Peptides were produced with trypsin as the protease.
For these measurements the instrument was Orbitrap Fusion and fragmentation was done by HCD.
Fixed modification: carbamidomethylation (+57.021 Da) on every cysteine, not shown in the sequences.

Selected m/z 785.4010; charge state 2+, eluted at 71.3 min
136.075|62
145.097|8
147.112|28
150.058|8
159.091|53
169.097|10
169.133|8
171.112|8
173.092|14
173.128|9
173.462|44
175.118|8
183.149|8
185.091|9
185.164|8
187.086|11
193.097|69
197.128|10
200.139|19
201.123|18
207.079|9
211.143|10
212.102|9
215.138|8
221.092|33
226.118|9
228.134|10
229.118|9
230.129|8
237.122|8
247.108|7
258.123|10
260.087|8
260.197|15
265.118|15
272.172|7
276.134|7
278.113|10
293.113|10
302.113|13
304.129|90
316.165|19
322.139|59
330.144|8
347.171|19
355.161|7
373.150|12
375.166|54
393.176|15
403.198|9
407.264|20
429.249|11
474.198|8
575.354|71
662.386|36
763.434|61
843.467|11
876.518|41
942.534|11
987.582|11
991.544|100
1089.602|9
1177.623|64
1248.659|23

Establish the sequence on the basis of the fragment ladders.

Neutral mass 1568.787 Da (precursor m/z 785.4010, 2+).

y ions: C-terminus first, starting mass water plus a proton (19.018):
y1 147.112: +128.094 = K
y2 260.197: +113.085 = L/I
y3 407.264: +147.067 = F
y5 575.354: +168.090 = maybe A + P; order not shown
y6 662.386: +87.032 = S
y7 763.434: +101.048 = T
y8 876.518: +113.084 = L/I
y9 991.544: +115.026 = D
y10 1177.623: +186.079 = W
y11 1248.659: +71.036 = A
From the last y ion to the intact peptide (MH+): 321.14 = a stretch that the mass alone does not identify

Starting from a proton (1.007), the b series reads from the N-terminus:
b2 221.092: +220.085 = maybe G + Y; order not shown
b3 322.139: +101.047 = T
b4 393.176: +71.037 = A

The steps fix <220.085>TAWDLTS<168.090>FLK, where a mass stands for residues that they leave open. Read L as L or I.

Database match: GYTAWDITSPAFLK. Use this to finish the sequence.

220.085: GY, 220.085 by calculation
168.090: PA, 168.090 by calculation
The peptide's calculated mass is 1568.787 Da.

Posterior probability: 99%
Marked peaks: Y immonium = 136.075; internal-TA-CO = 145.097; y1 = 147.112; W immonium = 159.091; internal-PA = 169.097; internal-TA = 173.092; internal-SP = 185.091; a2 = 193.097; internal-IT-H2O = 197.128; internal-DI-CO = 201.123; internal-IT = 215.138; b2 = 221.092; internal-DI = 229.118; internal-AW-CO = 230.129; internal-YT-CO = 237.122; internal-YT-H2O = 247.108; internal-AW = 258.123; y2 = 260.197; internal-YT = 265.118; internal-WD = 302.113; b3-H2O = 304.129; internal-PAF = 316.165; b3 = 322.139; internal-AWD = 373.150; b4-H2O = 375.166; b4 = 393.176; internal-SPAF = 403.198; y3 = 407.264; internal-PAFL = 429.249; internal-TAWD = 474.198; y5 = 575.354; y6 = 662.386; y7 = 763.434; y8 = 876.518; y9 = 991.544; y10 = 1177.623; y11 = 1248.659